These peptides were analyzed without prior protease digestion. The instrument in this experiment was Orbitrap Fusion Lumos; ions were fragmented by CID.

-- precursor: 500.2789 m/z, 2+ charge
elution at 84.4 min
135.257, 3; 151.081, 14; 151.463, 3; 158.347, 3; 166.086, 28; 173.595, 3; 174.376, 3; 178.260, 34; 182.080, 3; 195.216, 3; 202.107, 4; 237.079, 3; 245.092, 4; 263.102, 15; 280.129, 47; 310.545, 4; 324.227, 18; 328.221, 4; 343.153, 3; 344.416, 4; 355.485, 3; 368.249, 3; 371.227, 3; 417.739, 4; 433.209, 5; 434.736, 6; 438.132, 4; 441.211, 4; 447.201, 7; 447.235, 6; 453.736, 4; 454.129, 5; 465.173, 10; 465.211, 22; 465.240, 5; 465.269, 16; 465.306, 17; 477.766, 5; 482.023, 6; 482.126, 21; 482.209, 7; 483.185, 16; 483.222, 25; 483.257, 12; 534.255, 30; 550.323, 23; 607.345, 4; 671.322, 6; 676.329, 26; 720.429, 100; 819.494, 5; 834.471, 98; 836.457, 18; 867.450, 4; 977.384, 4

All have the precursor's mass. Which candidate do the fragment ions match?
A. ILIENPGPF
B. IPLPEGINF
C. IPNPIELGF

B

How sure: 99%
Fragment ions: 166.086 y1; 263.102 y2-NH3; 280.129 y2; 324.227 b3; 433.209 y4-NH3; 550.323 b5; 607.345 b6; 676.329 y6; 720.429 b7; 834.471 b8